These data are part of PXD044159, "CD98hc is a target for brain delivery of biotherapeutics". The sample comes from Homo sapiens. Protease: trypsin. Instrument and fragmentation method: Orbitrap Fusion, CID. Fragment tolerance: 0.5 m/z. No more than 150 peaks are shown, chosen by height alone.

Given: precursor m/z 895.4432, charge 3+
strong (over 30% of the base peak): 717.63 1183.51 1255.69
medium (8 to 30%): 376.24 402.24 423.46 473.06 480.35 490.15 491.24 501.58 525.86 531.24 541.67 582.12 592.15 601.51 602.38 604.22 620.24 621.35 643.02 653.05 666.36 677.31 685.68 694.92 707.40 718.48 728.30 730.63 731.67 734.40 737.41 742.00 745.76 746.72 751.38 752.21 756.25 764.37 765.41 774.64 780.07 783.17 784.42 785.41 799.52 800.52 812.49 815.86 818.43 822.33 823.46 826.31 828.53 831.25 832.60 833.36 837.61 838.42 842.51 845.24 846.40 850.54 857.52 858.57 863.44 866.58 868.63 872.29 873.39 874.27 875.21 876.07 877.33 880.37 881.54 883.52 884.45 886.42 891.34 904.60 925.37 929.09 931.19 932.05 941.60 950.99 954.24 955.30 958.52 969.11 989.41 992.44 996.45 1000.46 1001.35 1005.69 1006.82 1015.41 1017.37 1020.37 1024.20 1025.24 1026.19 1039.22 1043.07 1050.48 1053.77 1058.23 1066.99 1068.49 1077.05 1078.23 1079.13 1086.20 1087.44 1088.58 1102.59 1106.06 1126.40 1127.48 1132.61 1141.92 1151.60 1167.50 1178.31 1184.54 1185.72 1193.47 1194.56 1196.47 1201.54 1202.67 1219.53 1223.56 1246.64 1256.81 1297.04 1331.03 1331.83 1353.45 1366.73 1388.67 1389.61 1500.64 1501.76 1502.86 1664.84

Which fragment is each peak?
y3 +NIR 402.24, y4 +E 531.24, y7 +C[+57.0215]EA 891.34, y8 +E 1020.37, y9 +Y 1183.51, y11 2+ +GI 677.31, y12 2+ +E 742.00, y13 2+ +D 799.52, b4 717.63, b6 +QL 958.52, b10 1388.67, b10 2+ 694.92, b11 +I 1501.76, b11 2+ 751.38, b12 +Y 1664.84, b19 2+ 1255.69, y7-H2O 873.39, b4 iso1 718.48, y9 iso1 1184.54, b11 iso1 1502.86

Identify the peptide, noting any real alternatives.
[+229.1629]-IFNIQLEDEGIYEC[+57.0215]EAENIR (99%)

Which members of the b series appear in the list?
b4, b6, b10, b11, b12 and b19.

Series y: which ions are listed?
y3, y4, y7, y8, y9, y11, y12 and y13.

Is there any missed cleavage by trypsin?
There are none.

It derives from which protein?
Contactin-1 (CNTN1, Q12860), residues 297 to 316.